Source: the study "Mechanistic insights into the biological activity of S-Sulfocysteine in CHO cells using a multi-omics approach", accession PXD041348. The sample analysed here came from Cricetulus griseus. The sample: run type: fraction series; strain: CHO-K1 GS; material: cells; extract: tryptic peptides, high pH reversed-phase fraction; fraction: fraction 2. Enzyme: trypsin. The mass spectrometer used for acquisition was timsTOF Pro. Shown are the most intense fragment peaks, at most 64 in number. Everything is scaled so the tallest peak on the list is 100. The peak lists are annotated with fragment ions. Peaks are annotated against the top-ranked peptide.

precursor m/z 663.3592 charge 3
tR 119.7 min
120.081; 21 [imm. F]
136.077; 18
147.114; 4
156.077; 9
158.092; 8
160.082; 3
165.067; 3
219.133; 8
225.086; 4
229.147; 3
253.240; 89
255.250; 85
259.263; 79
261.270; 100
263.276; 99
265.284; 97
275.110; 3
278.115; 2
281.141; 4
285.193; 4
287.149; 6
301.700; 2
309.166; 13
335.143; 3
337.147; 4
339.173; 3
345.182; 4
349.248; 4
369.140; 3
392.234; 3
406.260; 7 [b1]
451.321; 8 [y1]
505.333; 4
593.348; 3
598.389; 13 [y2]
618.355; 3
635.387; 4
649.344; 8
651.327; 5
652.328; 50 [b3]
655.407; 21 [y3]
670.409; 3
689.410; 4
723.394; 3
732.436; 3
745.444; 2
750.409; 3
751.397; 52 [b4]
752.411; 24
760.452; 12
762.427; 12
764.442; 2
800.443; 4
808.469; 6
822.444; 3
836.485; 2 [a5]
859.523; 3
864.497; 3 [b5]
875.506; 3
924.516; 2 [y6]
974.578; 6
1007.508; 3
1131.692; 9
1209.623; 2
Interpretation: [+304.2071]-TMDVIAEGDPGFK[+304.2071] (very high, 99%)
Monoisotopic mass: 1987.0582 Da; Mass error: -1.2 ppm; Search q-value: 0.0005; Neutral mass: 1987.056 Da